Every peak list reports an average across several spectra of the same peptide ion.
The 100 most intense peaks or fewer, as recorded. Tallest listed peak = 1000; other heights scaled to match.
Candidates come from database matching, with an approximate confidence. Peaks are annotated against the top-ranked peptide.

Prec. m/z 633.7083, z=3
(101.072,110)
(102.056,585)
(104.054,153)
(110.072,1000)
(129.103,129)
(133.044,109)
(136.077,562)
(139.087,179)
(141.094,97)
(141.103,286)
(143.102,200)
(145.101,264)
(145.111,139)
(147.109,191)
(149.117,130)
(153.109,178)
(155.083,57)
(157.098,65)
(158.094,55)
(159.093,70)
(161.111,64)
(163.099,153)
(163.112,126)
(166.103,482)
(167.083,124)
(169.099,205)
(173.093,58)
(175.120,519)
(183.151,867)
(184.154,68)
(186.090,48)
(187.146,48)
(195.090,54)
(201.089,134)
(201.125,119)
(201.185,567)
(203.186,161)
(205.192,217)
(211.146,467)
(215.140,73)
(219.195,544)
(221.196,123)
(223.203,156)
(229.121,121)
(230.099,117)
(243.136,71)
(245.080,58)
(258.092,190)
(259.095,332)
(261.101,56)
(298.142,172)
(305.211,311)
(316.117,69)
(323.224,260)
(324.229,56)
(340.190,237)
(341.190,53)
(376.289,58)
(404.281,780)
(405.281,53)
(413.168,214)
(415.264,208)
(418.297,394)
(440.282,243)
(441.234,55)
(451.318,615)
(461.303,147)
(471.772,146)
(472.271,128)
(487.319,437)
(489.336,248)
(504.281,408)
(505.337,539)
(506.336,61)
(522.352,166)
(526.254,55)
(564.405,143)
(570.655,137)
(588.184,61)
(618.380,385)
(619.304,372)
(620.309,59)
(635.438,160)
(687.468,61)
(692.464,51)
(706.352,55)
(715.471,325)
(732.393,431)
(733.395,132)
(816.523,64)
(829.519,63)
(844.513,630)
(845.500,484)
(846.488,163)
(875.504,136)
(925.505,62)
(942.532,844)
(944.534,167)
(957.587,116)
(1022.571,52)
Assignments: 175.120 (y1 +R), 504.281 (y4 +SLE), 619.304 (y5 +D), 732.393 (y6 +L), 942.532 (y8 +PL), 471.772 (y8++), 404.281 (b1 +(+304.21)-V), 505.337 (b2 +T), 715.471 (b4 +PL), 844.513 (b5 +E), 957.587 (b6 +L), 158.094 (y1-NH3), 925.505 (y8-NH3), 487.319 (b2-H2O), 376.289 (a1), 687.468 (a4), 816.523 (a5), 324.229 (int. LPL), 340.190 (int. PLE), 441.234 (int. TPLE), 102.056 (immonium E), 305.211 (whole tag), 341.190 (int. PLE isotope), 405.281 (b1 isotope), 472.271 (y8++ isotope), 506.336 (b2 isotope), 620.309 (y5 isotope), 733.395 (y6 isotope)
Match: (+304.21)-VTPLELPLLDSLER, probability 99%
Modified residues: an iTRAQ 8-plex tag on the N-terminus | Calculated mass: 1898.1031 Da | Explained intensity: 34%

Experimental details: The sample under study is from Escherichia coli. Fragmentation was done with HCD.